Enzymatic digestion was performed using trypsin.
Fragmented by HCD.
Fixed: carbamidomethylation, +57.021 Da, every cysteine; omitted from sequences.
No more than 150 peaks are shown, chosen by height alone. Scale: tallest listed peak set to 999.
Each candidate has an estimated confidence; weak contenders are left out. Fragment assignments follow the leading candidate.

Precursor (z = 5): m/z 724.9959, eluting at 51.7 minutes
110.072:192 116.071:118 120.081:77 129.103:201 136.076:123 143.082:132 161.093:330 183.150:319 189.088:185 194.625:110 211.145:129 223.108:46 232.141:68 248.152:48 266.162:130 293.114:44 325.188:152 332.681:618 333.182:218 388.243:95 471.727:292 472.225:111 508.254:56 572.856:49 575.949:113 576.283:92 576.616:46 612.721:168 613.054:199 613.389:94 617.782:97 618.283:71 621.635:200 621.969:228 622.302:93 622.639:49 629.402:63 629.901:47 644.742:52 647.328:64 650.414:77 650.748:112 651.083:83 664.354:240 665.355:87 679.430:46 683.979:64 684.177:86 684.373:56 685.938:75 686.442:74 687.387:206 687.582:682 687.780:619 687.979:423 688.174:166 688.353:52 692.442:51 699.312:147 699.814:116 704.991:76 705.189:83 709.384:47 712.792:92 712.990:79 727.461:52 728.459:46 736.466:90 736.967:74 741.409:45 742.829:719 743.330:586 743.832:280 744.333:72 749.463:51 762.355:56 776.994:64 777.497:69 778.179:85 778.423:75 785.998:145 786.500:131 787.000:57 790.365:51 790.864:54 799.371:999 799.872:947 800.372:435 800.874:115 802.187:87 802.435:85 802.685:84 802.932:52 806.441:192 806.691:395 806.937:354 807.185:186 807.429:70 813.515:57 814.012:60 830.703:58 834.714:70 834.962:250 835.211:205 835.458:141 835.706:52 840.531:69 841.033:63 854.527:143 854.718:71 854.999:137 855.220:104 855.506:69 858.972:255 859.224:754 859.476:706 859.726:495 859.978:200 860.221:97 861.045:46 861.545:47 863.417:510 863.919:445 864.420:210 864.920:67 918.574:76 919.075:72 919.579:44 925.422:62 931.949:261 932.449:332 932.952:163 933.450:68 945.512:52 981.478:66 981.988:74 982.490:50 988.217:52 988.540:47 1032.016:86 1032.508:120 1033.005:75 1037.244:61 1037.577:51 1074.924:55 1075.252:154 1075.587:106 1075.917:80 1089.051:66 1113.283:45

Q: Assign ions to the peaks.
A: y2 +GR (232.141); y3 +R (388.243); y3(2+) (194.625); y5 +FE (664.354); y5(2+) (332.681); y7(2+) +YD (471.727); y9(2+) +YE (617.782); y10(2+) +Y (699.312); y11(2+) +S (742.829); y12(2+) +L (799.371); y13(2+) +K (863.417); y13(3+) (575.949); y14(2+) +H (931.949); y14(3+) (621.635); y15(2+) +V (981.478); y16(2+) +T (1032.016); y25(3+) (1074.924); b2 +TS (189.088); y5-NH3 (647.328); y6-NH3 (762.355); y7-NH3 (925.422); y12-H2O(2+) (790.365); y12-NH3(2+) (790.864); a2 (161.093); internal PLN (325.188); imm. H (110.072); imm. F (120.081); imm. Y (136.076); y5(2+)+i (333.182); y7(2+)+i (472.225); y13(3+)+i (576.283); y13(3+)+2i (576.616); y9(2+)+i (618.283); y14(3+)+i (621.969); y14(3+)+2i (622.302); y14(3+)+3i (622.639); y5+i (665.355); y10(2+)+i (699.814); y11(2+)+i (743.330); y11(2+)+2i (743.832); y11(2+)+3i (744.333); y12(2+)+i (799.872); y12(2+)+2i (800.372); y12(2+)+3i (800.874); y13(2+)+i (863.919); y13(2+)+2i (864.420); y13(2+)+3i (864.920); y14(2+)+i (932.449); y14(2+)+2i (932.952); y14(2+)+3i (933.450); y15(2+)+i (981.988); y15(2+)+2i (982.490); y25(3+)+i (1075.252); y25(3+)+2i (1075.587); y25(3+)+3i (1075.917)

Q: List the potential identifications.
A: TSPLNFKKRLFLLTVHKLSYYEYDFERGR - 99%

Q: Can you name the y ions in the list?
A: y2, y3, y5, y7, y9, y10, y11, y12, y13, y14, y15, y16 and y25.

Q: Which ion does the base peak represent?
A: At m/z 799.371 the ion is y12(2+), which denotes the last 12 residues (LSYYEYDFERGR), charge 2+.

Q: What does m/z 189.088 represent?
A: The ion b2 gives the peak at m/z 189.088; it corresponds to the first 2 residues (TS), charge 1+.

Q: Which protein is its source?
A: Tyrosine-protein kinase BTK (BTK, Q06187), residues 20 to 48.